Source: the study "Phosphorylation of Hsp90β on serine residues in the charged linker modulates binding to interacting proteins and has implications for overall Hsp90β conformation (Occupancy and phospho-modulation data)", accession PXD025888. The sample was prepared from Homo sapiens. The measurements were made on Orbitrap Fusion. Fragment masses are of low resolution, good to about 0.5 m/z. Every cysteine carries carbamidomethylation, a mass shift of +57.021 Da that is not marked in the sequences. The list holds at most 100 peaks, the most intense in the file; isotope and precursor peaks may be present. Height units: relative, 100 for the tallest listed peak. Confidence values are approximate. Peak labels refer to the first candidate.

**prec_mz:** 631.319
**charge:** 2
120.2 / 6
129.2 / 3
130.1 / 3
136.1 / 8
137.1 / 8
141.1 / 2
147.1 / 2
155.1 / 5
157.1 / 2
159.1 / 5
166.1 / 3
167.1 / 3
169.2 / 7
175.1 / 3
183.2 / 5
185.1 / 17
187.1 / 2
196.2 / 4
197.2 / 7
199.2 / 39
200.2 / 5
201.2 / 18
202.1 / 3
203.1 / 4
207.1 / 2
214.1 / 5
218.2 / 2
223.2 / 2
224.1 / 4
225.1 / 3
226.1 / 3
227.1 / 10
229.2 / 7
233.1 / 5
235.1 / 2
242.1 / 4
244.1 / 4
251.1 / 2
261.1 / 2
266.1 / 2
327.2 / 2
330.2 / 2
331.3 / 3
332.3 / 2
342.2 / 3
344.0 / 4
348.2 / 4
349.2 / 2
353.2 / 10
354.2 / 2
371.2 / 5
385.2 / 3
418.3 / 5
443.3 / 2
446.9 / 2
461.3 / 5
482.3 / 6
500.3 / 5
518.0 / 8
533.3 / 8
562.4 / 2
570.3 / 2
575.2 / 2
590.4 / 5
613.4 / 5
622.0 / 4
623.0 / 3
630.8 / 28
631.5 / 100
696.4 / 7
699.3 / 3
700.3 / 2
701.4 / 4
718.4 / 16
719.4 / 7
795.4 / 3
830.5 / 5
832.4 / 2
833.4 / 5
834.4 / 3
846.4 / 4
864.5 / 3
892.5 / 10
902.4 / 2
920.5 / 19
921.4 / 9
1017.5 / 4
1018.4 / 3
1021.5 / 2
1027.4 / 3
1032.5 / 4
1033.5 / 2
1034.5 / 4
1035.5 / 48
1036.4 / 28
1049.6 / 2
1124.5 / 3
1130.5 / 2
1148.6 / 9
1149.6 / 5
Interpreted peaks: 185.1 -> y1 +R(+10.01), 348.2 -> y2 +Y, 461.3 -> y3 +L, 590.4 -> y4 +E, 718.4 -> y5 +Q, 833.4 -> y6 +D, 920.5 -> y7 +S, 1035.5 -> y8 +D, 1148.6 -> y9 +L, 227.1 -> b2 +LL, 342.2 -> b3 +D, 167.1 -> y1-H2O, 330.2 -> y2-H2O, 443.3 -> y3-H2O, 701.4 -> y5-NH3, 902.4 -> y7-H2O, 1017.5 -> y8-H2O, 1130.5 -> y9-H2O, 199.2 -> a2, 136.1 -> Imm-Y, 719.4 -> y5 13C, 834.4 -> y6 13C, 921.4 -> y7 13C, 1036.4 -> y8 13C, 1149.6 -> y9 13C
Putative IDs: {"LLDSDQELYR(+10.01)": 0.99}
PTMs: a heavy SILAC label on R10; Elemental formula: C48[13C]6H86N10[15N]4O20; Calculated mass: 1260.6226 Da; Intensity explained: 38%; Backbone bonds with an ion: 9 of 9; Observed mass: 1260.623 Da; Stretches of unproven order: none